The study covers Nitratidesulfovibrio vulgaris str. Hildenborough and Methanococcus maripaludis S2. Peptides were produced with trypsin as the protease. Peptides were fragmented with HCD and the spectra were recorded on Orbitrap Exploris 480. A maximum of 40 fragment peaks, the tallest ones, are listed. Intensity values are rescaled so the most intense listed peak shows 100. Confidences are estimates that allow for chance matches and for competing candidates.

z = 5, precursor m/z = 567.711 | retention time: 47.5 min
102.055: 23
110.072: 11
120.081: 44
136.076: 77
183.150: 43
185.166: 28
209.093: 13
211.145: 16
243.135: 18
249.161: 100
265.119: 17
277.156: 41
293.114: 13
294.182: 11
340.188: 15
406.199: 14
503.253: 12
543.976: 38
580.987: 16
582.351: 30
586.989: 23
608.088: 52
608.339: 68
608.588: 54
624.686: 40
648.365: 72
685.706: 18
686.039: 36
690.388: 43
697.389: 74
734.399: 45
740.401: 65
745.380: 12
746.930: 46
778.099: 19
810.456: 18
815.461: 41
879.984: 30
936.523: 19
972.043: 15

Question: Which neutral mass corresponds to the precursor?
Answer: The calculation (m/z − 1.00728) × 5 returns 2833.519 Da.

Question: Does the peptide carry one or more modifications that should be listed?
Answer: No modifications to list.

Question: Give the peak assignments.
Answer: {"imm E": 102.055, "imm H": 110.072, "imm F": 120.081, "imm Y": 136.076, "int. PI-CO": 183.150, "int. PI": 211.145, "int. IE": 243.135, "a2": 249.161, "int. YE-CO": 265.119, "b2": 277.156, "int. YE": 293.114, "int. EPI": 340.188, "b3": 406.199, "b4": 503.253, "y13 3+": 543.976, "y9 2+": 582.351, "y14 3+": 586.989, "y15 3+": 624.686, "y16 3+": 648.365, "y11 2+": 690.388, "y17 3+": 697.389, "y18 3+": 740.401, "b6": 745.380, "y12 2+": 746.930, "y19 3+": 778.099, "y20 3+": 810.456, "y13 2+": 815.461, "y14 2+": 879.984, "y15 2+": 936.523, "y16 2+": 972.043}

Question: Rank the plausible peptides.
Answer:
1. LYEPIEFALEHLTDKLTFTRLER, 99%

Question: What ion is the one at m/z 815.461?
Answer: m/z 815.461, ion y13 2+, the last 13 residues (HLTDKLTFTRLER), charge 2+.

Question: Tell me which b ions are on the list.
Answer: b2, b3, b4 and b6.

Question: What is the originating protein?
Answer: D-lactate dehydrogenase (cytochrome) (DVU_0253, Q72FG1, Nitratidesulfovibrio vulgaris), residues 815 to 837.

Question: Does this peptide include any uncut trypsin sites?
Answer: The peptide has 2, after K15 and R20.